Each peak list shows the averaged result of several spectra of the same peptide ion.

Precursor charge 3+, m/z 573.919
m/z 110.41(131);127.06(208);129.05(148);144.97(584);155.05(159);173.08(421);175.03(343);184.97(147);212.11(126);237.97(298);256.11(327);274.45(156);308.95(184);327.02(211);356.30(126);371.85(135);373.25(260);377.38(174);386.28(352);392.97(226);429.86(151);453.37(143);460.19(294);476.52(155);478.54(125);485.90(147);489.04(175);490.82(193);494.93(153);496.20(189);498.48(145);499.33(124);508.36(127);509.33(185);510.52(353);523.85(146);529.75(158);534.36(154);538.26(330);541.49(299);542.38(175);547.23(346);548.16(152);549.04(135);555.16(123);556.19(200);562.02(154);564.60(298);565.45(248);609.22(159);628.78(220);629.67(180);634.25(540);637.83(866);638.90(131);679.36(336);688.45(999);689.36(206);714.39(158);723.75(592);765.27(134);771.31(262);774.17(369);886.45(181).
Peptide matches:
- ATTATGSDEDHSSSPTR [99%]
Modified residues: none | Chemical formula: C66H106N22O32 | Calculated mass: 1718.7343 Da | Intensity explained: 47% | Backbone bonds with an ion: 13 of 16 | Protein: Eukaryotic translation initiation factor 5 (EIF5, P55876)
Fragment assignments: y13++ at 688.45 | y12++ at 637.83 | y14++ at 723.75 | a2 at 144.97 | y6 at 634.25 | b2 at 173.08 | y15++ at 774.17 | y7++ at 386.28 | y5 at 547.23 | y1 at 175.03 | b3-H2O at 256.11 | y4 at 460.19 | y7 at 771.31 | y3 at 373.25 | y8 at 886.45 | y11++ at 609.22 | b2-H2O at 155.05 | y5 isotope at 548.16 | y9++ at 508.36

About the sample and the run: This sample is of Zea mays origin. For these spectra the fragmentation method was HCD. Fragment m/z values are accurate only to about 0.5.